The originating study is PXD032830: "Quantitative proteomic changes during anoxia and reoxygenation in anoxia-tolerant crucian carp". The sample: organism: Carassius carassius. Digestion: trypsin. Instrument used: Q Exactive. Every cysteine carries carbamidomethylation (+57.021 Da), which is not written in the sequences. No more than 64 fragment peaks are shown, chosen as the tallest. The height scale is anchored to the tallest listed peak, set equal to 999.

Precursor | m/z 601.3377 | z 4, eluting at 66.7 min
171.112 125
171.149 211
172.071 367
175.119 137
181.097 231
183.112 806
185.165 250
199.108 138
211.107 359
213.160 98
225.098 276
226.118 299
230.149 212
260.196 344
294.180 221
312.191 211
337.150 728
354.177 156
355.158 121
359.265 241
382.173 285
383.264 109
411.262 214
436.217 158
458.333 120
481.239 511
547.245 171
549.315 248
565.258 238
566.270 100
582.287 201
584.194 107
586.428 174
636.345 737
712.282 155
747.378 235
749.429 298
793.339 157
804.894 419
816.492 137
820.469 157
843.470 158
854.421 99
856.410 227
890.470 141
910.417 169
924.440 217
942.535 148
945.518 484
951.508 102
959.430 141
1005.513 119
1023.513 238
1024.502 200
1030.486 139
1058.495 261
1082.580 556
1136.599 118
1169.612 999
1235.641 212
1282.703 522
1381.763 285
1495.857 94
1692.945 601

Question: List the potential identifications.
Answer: [-17.0265]-QVGNVTKPTIVISHEDDKVVIK, secure, 99%

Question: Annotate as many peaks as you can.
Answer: 260.20: y2, 359.27: y3, 458.33: y4, 586.43: y5, 945.52: y8, 1082.58: y9, 1169.61: y10, 1282.70: y11, 1381.76: y12, 1692.95: y15, 211.11: b2, 382.17: b4, 481.24: b5, 582.29: b6, 565.26: b6-NH3, 890.47: b9-H2O, 183.11: a2, 354.18: a4, 171.11: PT-CO internal, 172.07: GN internal, 181.10: PT-H2O internal, 185.17: IV-CO internal, 199.11: PT internal, 213.16: IV internal, 225.10: SH internal, 230.15: TK internal, 294.18: PTI-H2O internal, 312.19: PTI internal, 411.26: PTIV internal